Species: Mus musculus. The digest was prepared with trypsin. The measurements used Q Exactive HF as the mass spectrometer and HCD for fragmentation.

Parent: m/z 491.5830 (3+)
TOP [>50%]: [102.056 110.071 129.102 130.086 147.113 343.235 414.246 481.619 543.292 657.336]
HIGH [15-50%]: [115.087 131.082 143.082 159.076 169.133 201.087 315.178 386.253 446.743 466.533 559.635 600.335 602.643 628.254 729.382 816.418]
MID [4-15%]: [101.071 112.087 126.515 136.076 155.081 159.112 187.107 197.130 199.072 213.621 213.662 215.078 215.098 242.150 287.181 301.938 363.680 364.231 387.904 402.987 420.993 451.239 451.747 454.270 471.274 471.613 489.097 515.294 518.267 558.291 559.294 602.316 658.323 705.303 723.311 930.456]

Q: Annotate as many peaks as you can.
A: y1 +K 147.113, y3 +PV 343.235, y5 +EQ 600.335, y6 +E 729.382, y7 +S 816.418, y8 +N 930.456, b3 +RSA 315.178, b4 +V 414.246, b5 +E 543.292, b6 +N 657.336, y1-H2O 129.102, y1-NH3 130.086, y4-NH3 454.270, b7-H2O 2+ 363.680, a3 287.181, a4 386.253, a5 515.294, immonium Q 101.071, immonium E 102.056, immonium R-NH3 112.087

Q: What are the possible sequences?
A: RSAVENSEEQPVK (confidence 0.99)

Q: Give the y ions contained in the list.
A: y1, y3, y5, y6, y7 and y8.

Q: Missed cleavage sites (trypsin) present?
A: Yes, 1: after R1.